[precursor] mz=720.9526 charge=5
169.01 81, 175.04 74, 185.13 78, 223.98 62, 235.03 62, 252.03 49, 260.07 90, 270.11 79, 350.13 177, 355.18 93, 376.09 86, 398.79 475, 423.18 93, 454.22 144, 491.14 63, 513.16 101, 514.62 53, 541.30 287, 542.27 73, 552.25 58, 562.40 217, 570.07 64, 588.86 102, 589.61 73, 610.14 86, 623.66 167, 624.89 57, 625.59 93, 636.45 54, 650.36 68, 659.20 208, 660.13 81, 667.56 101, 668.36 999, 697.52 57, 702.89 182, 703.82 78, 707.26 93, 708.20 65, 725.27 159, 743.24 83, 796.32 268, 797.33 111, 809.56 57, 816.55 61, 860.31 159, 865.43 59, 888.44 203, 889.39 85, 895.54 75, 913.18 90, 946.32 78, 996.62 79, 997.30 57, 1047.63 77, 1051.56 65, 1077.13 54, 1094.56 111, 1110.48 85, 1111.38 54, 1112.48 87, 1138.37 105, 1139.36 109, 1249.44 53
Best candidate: RSSPLPSYYSPATTTTTASLIGVHGSGDPHADNSR (prob. 99%)
Monoisotopic mass: 3599.7241 Da
Backbone bonds with an ion: 16 of 34
Measured neutral mass: 3599.727 Da
Peptide ends: one end was not made by the enzyme
Peak labels: 175.04 y1 | 350.13 y6++ | 376.09 y3 | 398.79 y7++ | 491.14 y4 | 541.30 b5 | 542.27 b5 M+1 | 562.40 y5 | 707.26 b7-H2O | 725.27 b7 | 796.32 y7 | 797.33 y7 M+1 | 816.55 y16++ | 860.31 y17++ or a8 | 888.44 b8 | 889.39 b8 M+1 | 895.54 y18++ | 996.62 y20++ | 1051.56 b9 | 1094.56 y11-H2O | 1110.48 a10 | 1112.48 y11 | 1138.37 b10 | 1249.44 y12

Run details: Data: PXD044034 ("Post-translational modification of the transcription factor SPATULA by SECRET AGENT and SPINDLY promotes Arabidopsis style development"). Biological source: Arabidopsis thaliana. Recorded for this sample: material: inflorescence. Proteolytic enzyme: trypsin. Peptides were fragmented with HCD and the spectra were recorded on Orbitrap Fusion. Low-resolution MS/MS; allow 0.5 m/z on fragment masses.